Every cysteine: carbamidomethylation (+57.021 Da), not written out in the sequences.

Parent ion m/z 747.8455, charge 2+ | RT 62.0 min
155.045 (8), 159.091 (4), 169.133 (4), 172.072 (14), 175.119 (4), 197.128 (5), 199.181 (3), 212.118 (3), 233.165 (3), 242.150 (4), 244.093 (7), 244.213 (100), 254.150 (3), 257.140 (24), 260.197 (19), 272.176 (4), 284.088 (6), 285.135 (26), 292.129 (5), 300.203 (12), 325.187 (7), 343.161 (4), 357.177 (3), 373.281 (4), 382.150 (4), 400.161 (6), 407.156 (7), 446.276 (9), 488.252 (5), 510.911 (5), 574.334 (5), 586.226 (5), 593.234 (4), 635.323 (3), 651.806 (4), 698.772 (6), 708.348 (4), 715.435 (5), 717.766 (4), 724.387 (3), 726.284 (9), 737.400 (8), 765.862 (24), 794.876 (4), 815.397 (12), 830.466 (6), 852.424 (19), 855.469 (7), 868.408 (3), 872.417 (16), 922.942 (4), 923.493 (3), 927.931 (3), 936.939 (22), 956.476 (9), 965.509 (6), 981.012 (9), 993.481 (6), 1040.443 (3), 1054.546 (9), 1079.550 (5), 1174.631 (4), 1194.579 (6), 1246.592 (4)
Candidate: GNEDNIDYQWIK (firm, 99%)
Modified residues: none
Chemical formula: C66H95N17O23
Calculated mass: 1493.6787 Da
Bond coverage: 9 of 11
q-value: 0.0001
Organism: Entamoeba histolytica
Order not fixed by the main ion series: G1-N2, I11-K12
Identified fragments:
155.045 8 b2-17
159.091 4 immonium W
169.133 4 n/a
172.072 14 b2
175.119 4 n/a
197.128 5 n/a
199.181 3 n/a
212.118 3 n/a
233.165 3 n/a
242.150 4 n/a
244.093 7 n/a
244.213 100 n/a
254.150 3 n/a
257.140 24 n/a
260.197 19 y2
272.176 4 n/a
284.088 6 b3-17
285.135 26 n/a
292.129 5 n/a
300.203 12 n/a
325.187 7 n/a
343.161 4 n/a
357.177 3 n/a
373.281 4 n/a
382.150 4 n/a
400.161 6 n/a
407.156 7 n/a
446.276 9 y3
488.252 5 n/a
510.911 5 n/a
574.334 5 y4
586.226 5 n/a
593.234 4 n/a
635.323 3 n/a
651.806 4 n/a
698.772 6 n/a
708.348 4 n/a
715.435 5 n/a
717.766 4 n/a
724.387 3 n/a
726.284 9 n/a
737.400 8 y5
765.862 24 n/a
794.876 4 n/a
815.397 12 n/a
830.466 6 n/a
852.424 19 y6
855.469 7 n/a
868.408 3 n/a
872.417 16 n/a
922.942 4 n/a
923.493 3 n/a
927.931 3 n/a
936.939 22 n/a
956.476 9 n/a
965.509 6 y7
981.012 9 n/a
993.481 6 n/a
1040.443 3 n/a
1054.546 9 n/a
1079.550 5 y8
1174.631 4 n/a
1194.579 6 y9
1246.592 4 n/a

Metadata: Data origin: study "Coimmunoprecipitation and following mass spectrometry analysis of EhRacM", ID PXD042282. Source organism: Entamoeba histolytica HM-1:IMSS. Sample conditions: strain: HM-1:IMSS; material: trophozoites; genotype: empty vector (pEhEx-HA mock); treatment: DSP crosslinking; medium: BIS medium; extract: anti-HA co-immunoprecipitation eluate. Proteins were subjected to digestion with trypsin. Run on Orbitrap Fusion Lumos.